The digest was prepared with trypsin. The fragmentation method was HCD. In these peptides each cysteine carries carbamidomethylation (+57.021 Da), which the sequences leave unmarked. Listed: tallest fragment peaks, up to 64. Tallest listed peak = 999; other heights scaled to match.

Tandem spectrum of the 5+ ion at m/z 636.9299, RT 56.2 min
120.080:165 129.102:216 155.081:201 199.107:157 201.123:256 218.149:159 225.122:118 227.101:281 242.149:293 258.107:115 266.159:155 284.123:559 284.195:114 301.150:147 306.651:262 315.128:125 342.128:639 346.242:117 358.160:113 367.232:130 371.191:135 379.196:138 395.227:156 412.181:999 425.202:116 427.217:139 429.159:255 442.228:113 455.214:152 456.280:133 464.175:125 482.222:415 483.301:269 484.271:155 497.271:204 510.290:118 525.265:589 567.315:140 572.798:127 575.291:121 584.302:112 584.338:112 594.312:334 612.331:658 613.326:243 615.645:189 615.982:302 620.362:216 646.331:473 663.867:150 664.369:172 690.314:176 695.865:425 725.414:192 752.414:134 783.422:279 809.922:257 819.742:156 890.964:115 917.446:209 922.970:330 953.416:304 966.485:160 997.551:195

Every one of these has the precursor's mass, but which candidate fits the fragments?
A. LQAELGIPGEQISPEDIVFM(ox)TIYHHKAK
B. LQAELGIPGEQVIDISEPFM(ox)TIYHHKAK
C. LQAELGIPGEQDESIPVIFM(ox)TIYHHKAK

Option A, LQAELGIPGEQISPEDIVFM(ox)TIYHHKAK.

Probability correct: 0.99
Ions assigned:
| m/z | ion |
|---|---|
| 120.08 | imm F |
| 129.10 | y1-H2O |
| 201.12 | y2-NH3 |
| 218.15 | y2 |
| 225.12 | b2-NH3 |
| 242.15 | b2 |
| 284.12 | internal-PGE |
| 284.20 | internal-LGI |
| 315.13 | internal-GEQ |
| 342.13 | internal-PED |
| 346.24 | y3 |
| 358.16 | internal-EDI |
| 371.19 | internal-EQI |
| 412.18 | internal-PGEQ |
| 425.20 | b4-NH3 |
| 427.22 | internal-ISPE |
| 429.16 | internal-SPED |
| 442.23 | b4 |
| 455.21 | internal-PEDI |
| 483.30 | y4 |
| 525.27 | internal-PGEQI |
| 572.80 | y9²⁺ |
| 584.34 | a6 |
| 612.33 | b6 |
| 615.65 | y15³⁺ |
| 615.98 | y15³⁺+i |
| 620.36 | y5 |
| 646.33 | y10²⁺ |
| 663.87 | y11-CH4SO²⁺ |
| 664.37 | y11-CH4SO²⁺+i |
| 695.87 | y11²⁺ |
| 725.41 | b7 |
| 752.41 | y12²⁺ |
| 783.42 | y6 |
| 809.92 | y13²⁺ |
| 890.96 | y15-CH4SO²⁺ |
| 922.97 | y15²⁺ |
| 966.49 | y16²⁺ |
| 997.55 | y8 |